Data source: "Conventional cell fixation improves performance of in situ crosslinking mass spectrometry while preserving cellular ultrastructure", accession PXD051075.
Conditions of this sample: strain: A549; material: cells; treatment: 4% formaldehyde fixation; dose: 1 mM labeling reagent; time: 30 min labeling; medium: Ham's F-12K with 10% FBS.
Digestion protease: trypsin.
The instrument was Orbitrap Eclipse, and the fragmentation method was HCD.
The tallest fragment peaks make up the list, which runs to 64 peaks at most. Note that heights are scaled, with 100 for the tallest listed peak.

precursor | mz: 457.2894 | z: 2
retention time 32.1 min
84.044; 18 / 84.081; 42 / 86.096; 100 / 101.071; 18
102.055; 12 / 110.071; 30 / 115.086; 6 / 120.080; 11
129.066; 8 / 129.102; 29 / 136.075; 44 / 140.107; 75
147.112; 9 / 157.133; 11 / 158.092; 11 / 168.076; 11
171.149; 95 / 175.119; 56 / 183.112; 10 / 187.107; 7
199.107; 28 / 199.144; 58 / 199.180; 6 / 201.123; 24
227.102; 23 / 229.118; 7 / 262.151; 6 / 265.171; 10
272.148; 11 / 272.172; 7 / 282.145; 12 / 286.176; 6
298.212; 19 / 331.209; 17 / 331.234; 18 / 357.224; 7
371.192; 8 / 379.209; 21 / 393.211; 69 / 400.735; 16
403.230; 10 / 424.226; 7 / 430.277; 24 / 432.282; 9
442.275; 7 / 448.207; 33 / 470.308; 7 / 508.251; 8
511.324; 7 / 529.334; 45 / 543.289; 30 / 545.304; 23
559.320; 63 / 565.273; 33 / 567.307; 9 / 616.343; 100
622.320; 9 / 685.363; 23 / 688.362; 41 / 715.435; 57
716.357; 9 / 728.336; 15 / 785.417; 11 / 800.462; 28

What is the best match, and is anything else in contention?
VVVSPTK[+56.0262]K, probability 90%

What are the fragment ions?
y1 = 147.112 | y2 = 331.234 | y3 = 432.282 | y4 = 529.334 | y4^2 = 265.171 | y6 = 715.435 | b2 = 199.144 | b3 = 298.212 | y1-H2O = 129.102 | y4-H2O = 511.324 | a2 = 171.149 | int(VVS) = 286.176 | immonium K-NH3 = 84.081

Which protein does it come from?
Nucleolin (NCL, P19338, Homo sapiens), residues 64 to 71.

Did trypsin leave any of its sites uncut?
No missed cleavages.